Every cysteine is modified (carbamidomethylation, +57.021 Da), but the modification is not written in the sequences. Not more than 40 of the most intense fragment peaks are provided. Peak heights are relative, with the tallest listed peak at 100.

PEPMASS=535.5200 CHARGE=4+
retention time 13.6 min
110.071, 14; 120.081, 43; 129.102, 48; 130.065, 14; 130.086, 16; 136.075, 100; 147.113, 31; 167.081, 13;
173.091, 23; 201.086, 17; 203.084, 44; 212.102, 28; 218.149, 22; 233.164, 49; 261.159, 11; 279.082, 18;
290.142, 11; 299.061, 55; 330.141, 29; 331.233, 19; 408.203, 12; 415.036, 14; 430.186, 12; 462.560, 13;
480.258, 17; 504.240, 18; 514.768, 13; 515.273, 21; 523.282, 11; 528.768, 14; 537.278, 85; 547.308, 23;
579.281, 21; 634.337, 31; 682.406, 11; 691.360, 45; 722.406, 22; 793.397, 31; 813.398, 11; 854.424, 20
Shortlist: {"FIKGHVYNNPN(deam)YGSSELAK": "50%", "FIKGHVYNNPNYGSSELAK with an M+1 precursor": "45%"}
Protein: Arylacetamide deacetylase (AADAC, P22760)
Position in protein: 291-309
Observed mass: 2138.051 Da
Ions assigned for the first candidate:
147.113  y1 +K
218.149  y2 +A
331.233  y3 +L
547.308  y5 +SE
634.337  y6 +S
691.360  y7 +G
854.424  y8 +Y
261.159  b2 +FI
682.406  b6
480.258  b8^2+ +YN
537.278  b9^2+ +N
129.102  y1-18
130.086  y1-17
528.768  b9-17^2+
233.164  a2
212.102  int(NP)
110.071  imm. H
120.081  imm. F
136.075  imm. Y

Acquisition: The sample was taken from Homo sapiens. Proteins were subjected to digestion with trypsin. Spectra were acquired by HCD fragmentation.